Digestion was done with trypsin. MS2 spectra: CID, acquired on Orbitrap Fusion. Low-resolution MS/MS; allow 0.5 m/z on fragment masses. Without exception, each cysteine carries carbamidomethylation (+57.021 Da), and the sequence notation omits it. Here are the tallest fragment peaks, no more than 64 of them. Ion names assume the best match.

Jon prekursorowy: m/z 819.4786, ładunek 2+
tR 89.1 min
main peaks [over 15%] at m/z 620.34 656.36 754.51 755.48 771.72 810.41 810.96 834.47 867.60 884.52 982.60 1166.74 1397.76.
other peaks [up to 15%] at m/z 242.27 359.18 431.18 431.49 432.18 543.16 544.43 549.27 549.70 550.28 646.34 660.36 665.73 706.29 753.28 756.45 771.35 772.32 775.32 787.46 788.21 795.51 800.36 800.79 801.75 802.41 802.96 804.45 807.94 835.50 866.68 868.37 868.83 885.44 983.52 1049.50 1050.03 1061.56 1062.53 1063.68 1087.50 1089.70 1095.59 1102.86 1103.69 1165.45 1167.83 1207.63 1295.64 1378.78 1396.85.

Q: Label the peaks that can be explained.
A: 242.27 [b2+], 431.18 [y3+], 543.16 [b5+], 544.43 [y4+], 656.36 [b6+], 754.51 [y6+], 755.48 [y6+ M+1], 771.35 [b7+], 810.41 [precursor-H2O++], 866.68 [b8-H2O+], 867.60 [y7+], 884.52 [b8+], 885.44 [b8+ M+1], 982.60 [y8+], 983.52 [y8+ M+1], 1095.59 [y9+], 1166.74 [y10+], 1167.83 [y10+ M+1], 1207.63 [b11+], 1295.64 [y11+], 1378.78 [y12-H2O+], 1396.85 [y12+]

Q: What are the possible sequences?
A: LKTEALDIPLLQQR
Estimated confidence: 99%